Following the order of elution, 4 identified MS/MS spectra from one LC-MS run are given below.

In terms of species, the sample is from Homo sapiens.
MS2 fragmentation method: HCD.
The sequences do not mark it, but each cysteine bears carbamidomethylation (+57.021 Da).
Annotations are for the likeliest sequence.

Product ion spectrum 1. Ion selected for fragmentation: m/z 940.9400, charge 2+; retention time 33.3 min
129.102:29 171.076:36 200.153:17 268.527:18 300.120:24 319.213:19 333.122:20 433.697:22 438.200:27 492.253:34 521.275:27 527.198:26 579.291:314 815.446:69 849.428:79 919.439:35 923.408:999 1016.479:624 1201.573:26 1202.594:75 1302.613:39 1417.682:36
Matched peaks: 492.253 y4, 579.291 y5, 919.439 y8, 1016.479 y9, 1201.573 y11, 1302.613 b12, 171.076 b2-H2O, 300.120 b3-H2O, 438.200 internal-PPQD
Candidate: STEFNTGKPPQDSPYGR
How sure: 0.90
Not ruled out: none close
Share of listed intensity explained: 45%
Precursor neutral mass: 1879.865 Da

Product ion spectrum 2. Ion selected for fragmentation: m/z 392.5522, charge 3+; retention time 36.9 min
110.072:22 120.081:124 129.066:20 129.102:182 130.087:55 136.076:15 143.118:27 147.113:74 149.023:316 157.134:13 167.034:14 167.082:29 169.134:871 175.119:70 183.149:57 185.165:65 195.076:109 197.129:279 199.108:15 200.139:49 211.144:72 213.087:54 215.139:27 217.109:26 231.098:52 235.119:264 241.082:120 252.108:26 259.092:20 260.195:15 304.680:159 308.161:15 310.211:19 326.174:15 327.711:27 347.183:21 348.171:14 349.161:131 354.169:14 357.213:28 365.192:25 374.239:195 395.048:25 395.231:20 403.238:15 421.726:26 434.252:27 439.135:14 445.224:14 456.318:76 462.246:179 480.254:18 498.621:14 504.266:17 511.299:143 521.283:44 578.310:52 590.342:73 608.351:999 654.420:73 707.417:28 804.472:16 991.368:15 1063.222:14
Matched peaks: 147.113 y1, 260.195 y2, 374.239 y3, 511.299 y4, 608.351 y5, 304.680 y5 2+, 707.417 y6, 804.472 y7, 259.092 b2, 129.102 y1-H2O, 130.087 y1-NH3, 357.213 y3-NH3, 241.082 b2-H2O, 354.169 b3-H2O, 231.098 a2, 310.211 internal-LPV, 349.161 internal-PHN, 365.192 internal-HNI, 462.246 internal-PHNI, 110.072 imm. H
Candidate: EELPVPHNIK
How sure: 0.99
Not ruled out: none close
Share of listed intensity explained: 44%
Precursor neutral mass: 1174.635 Da

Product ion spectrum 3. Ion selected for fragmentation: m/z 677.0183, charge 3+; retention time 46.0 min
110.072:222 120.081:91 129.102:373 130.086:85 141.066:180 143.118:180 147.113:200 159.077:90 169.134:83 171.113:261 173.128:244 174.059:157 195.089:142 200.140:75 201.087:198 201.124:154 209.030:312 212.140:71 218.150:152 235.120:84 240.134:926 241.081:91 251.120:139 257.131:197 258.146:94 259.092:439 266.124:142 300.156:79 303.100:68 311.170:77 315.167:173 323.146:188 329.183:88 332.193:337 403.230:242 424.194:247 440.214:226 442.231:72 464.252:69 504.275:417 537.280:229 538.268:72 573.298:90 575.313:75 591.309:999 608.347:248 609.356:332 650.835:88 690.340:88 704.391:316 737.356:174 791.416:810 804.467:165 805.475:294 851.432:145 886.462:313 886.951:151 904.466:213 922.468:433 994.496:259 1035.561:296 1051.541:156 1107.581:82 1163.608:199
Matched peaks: 147.113 y1, 218.150 y2, 332.193 y3, 403.230 y4, 504.275 y5, 591.309 y6, 704.391 y7, 922.468 y9, 1035.561 y10, 1163.608 y11, 650.835 y12 2+, 886.462 y17 2+, 159.077 b2, 258.146 b3, 329.183 b4, 994.496 b10, 1107.581 b11, 129.102 y1-H2O, 130.086 y1-NH3, 200.140 y2-H2O, 201.124 y2-NH3, 315.167 y3-NH3, 573.298 y6-H2O, 904.466 y9-H2O, 141.066 b2-H2O, 240.134 b3-H2O, 311.170 b4-H2O, 440.214 b5-H2O, 143.118 internal-VA-CO, 171.113 internal-VA, 195.089 internal-GH, 201.087 internal-AE, 266.124 internal-HQ, 300.156 internal-VAE, 323.146 internal-GHQ, 424.194 internal-TGHQ, 110.072 imm. H
Candidate: GTVAEITGHQLMSLSTANAK
How sure: 0.99
Not ruled out: none close
Share of listed intensity explained: 64%
Precursor neutral mass: 2028.033 Da

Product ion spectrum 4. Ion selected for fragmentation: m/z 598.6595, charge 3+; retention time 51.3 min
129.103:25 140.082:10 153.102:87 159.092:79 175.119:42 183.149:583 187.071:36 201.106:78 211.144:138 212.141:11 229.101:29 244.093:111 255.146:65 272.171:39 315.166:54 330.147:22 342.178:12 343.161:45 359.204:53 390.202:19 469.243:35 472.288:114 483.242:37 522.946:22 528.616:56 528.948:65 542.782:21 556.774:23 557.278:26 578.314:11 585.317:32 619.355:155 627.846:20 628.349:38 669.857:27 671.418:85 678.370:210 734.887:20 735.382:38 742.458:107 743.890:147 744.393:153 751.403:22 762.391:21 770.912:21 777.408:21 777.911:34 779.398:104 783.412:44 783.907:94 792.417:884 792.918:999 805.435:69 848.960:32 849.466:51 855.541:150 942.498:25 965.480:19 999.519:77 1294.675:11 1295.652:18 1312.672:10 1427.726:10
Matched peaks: 175.119 y1, 272.171 y2, 359.204 y3, 472.288 y4, 619.355 y5, 805.435 y6, 942.498 y7, 999.519 y8, 578.314 y9 2+, 627.846 y10 2+, 678.370 y11 2+, 743.890 y12 2+, 792.417 y13 2+, 528.616 y13 3+, 848.960 y14 2+, 211.144 b2, 255.146 y2-NH3, 342.178 y3-NH3, 669.857 y11-NH3 2+, 734.887 y12-H2O 2+, 735.382 y12-NH3 2+, 783.412 y13-H2O 2+, 783.907 y13-NH3 2+, 183.149 a2, 201.106 internal-PM-CO, 229.101 internal-PM, 330.147 internal-PMT, 585.317 internal-PMTVR, 159.092 imm. W, 528.948 y13 3+ 13C, 744.393 y12 2+ 13C, 792.918 y13 2+ 13C, 849.466 y14 2+ 13C
Candidate: PLPMTVRGHWFLSPR
How sure: 0.99
Not ruled out: none close
Share of listed intensity explained: 78%
Precursor neutral mass: 1792.957 Da